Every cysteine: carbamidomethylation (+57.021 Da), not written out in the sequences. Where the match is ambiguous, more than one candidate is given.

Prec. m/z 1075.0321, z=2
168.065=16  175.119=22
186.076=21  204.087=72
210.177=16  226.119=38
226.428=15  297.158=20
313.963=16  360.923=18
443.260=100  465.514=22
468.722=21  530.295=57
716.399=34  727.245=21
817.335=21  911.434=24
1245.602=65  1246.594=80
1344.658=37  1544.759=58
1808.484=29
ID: IGEGTFSLVGGNWDSVSPQAK
Est. probability: 90%
Runners-up: -
Molecular formula: C95H145N25O32
Explained intensity: 50%
Bond coverage: 6 of 20
Order not shown by the fragments: I1-F6, S7-L8, G10-D14, S15-V16, P18-K21
Identified fragments: 226.119 -> internal PQ, 297.158 -> internal PQA, 443.260 -> y4, 530.295 -> y5, 716.399 -> y7, 1245.602 -> y12, 1344.658 -> y13, 1544.759 -> y15

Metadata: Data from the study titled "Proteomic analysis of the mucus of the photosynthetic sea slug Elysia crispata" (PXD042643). Biological source: Elysia crispata. Conditions of this sample: material: mucus; time: adult. Protease: trypsin. The instrument was Q Exactive, and the fragmentation method was HCD.